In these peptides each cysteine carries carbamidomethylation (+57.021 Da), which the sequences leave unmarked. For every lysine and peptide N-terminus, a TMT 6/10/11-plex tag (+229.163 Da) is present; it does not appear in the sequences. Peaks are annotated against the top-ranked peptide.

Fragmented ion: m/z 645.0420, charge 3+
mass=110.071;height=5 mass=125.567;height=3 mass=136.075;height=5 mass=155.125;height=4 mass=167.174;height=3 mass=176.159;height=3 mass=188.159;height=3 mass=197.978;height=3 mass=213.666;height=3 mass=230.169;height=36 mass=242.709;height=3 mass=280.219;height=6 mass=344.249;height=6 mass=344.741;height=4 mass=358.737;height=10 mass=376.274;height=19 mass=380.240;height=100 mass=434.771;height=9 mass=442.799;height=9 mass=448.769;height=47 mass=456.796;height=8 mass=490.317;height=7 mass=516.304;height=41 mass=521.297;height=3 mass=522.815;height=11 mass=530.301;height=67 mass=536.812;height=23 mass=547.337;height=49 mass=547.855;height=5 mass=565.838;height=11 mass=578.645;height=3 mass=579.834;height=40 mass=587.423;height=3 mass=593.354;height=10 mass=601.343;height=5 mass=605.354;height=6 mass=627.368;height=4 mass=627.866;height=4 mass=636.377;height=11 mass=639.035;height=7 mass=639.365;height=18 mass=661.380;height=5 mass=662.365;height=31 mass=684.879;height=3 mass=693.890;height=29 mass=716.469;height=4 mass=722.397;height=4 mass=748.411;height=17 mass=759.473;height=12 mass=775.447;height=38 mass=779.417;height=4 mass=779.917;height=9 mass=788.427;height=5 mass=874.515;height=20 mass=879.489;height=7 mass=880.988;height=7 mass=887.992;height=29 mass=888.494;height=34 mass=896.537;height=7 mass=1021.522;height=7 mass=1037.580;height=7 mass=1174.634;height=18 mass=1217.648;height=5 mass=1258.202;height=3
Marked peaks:
376.274	y1 +K
490.317	y2 +N
547.337	y3 +G
661.380	y4 +N
748.411	y5 +S
1021.522	y7 +CI
1217.648	y9 +PV
587.423	b1 +K
716.469	b2 +E
358.737	b2++
456.796	b4++ +PV
536.812	b5++ +C
593.354	b6++ +I
693.890	b8++ +SN
722.397	b9++ +G
779.417	b10++ +N
627.866	b7-H2O++
684.879	b8-H2O++
639.035	p-H2O+++
639.365	p-NH3+++
230.169	whole tag
Call: KEPVCISNGNK (0.99)
PTMs: only the fixed ones
Chemical formula: C75[13C]12H148N19[15N]3O24S
Error: -1.5 ppm
Cleavages seen: 9 of 10
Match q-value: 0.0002
Source protein: 1-acylglycerol-3-phosphate O-acyltransferase ABHD5 (ABHD5, A0ABI7WDM3)
Residues: 52-62
Species: Felis catus
Residues whose order the peaks leave open: P3-V4

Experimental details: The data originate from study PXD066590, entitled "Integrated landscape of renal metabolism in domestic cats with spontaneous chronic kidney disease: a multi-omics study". The analysed material came from Felis catus. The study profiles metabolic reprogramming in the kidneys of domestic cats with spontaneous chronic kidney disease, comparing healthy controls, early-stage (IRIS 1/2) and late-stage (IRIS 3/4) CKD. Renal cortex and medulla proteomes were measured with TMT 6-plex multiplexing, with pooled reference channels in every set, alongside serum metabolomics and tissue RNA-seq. Experimental condition: material: kidney cortex. Proteins were cut into peptides with trypsin. The instrument used was Orbitrap Fusion Lumos.